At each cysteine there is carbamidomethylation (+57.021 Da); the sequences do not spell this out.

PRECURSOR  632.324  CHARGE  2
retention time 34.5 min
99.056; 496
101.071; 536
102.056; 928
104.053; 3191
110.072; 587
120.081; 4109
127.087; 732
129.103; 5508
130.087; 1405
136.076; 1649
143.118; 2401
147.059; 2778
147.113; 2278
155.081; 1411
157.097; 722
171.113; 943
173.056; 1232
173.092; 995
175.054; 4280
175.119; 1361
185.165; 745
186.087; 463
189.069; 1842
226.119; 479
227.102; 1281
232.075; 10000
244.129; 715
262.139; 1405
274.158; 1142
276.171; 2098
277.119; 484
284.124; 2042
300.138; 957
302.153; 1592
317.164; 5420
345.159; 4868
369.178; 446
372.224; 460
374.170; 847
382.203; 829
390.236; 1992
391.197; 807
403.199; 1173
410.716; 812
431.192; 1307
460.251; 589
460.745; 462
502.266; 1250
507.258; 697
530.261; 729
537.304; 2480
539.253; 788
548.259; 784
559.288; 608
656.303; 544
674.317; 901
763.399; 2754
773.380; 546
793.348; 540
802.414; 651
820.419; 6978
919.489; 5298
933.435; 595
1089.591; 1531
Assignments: 147.113 (y1), 262.139 (y2), 390.236 (y3), 537.304 (y4), 763.399 (y6), 382.203 (y6++), 820.419 (y7), 410.716 (y7++), 919.489 (y8), 460.251 (y8++), 1089.591 (y10), 175.054 (b1), 232.075 (b2), 345.159 (b3), 129.103 (y1-H2O), 130.087 (y1-NH3), 244.129 (y2-H2O), 372.224 (y3-H2O), 802.414 (y7-H2O), 147.059 (a1), 317.164 (a3), 127.087 (int(GP-CO)), 143.118 (int(GI-CO)), 155.081 (int(GP)), 157.097 (int(VG)), 171.113 (int(GI)), 227.102 (int(PE)), 276.171 (int(FK)), 277.119 (int(EF)), 284.124 (int(GPE)), 374.170 (int(PEF)), 391.197 (int(FKD)), 431.192 (int(GPEF)), 502.266 (int(PEFK)), 102.056 (imm(E)), 104.053 (imm(M)), 120.081 (imm(F))
What it could be:
  (+43.01)-MGIVGPEFKDK [99%]
Mods: carbamylation on the N-terminus
Share of listed intensity explained: 79%
Protein match: Plectin (PLEC, Q15149)
Position in protein: 4130-4140
Neutral mass: 1262.633 Da
Residues the ladder does not order: P6-E7

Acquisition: Organism of origin: Homo sapiens. Experimental condition: material: lung tissue; clinical group: lung squamous cell carcinoma tumor; method: label-free LC-MS/MS, Q Exactive, basic reversed-phase fractionation; fraction: bRPLC fraction 01. Protease: trypsin. MS/MS fragmentation: HCD.